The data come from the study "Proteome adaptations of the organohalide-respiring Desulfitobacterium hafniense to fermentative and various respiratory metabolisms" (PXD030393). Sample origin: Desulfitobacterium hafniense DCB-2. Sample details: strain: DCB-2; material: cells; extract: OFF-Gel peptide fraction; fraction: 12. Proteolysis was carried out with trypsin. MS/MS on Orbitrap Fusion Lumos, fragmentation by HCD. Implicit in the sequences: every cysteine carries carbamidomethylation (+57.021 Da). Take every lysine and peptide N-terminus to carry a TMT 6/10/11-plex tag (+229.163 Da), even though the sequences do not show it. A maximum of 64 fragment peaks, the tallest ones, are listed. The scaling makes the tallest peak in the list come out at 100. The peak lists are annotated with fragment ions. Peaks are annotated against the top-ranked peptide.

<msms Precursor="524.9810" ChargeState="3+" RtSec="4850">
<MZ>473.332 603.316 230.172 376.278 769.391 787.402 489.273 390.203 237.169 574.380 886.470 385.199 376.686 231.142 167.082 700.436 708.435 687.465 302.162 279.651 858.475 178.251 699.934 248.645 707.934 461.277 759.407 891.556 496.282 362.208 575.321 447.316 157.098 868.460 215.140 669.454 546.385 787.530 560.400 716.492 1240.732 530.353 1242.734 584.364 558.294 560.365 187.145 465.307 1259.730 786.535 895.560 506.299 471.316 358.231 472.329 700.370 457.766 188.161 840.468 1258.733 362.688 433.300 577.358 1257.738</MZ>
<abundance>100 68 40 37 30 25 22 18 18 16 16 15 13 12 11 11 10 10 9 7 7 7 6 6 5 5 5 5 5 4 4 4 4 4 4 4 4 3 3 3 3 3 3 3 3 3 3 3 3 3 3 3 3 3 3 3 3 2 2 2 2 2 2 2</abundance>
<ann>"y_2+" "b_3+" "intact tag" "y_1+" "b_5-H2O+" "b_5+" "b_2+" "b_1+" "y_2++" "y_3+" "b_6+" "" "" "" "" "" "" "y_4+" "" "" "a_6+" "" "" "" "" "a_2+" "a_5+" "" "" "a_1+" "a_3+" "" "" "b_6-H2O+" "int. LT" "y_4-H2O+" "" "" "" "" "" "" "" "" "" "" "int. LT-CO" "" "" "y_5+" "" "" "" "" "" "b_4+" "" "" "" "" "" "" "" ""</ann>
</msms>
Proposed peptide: CVNPSVLTPK
Confidence: confident, 99%
Mods: only the fixed ones
Molecular formula: C64[13C]8H123N15[15N]2O19S
Calculated mass: 1571.9111 Da
Precursor error: +6.4 ppm
Explained intensity: 69%
Protein match: Glyoxylate/hydroxypyruvate reductase B (Dhaf_2820, B8FXC5)
Position in protein: 324-333
Taxon: Desulfitobacterium hafniense
Neutral mass: 1571.921 Da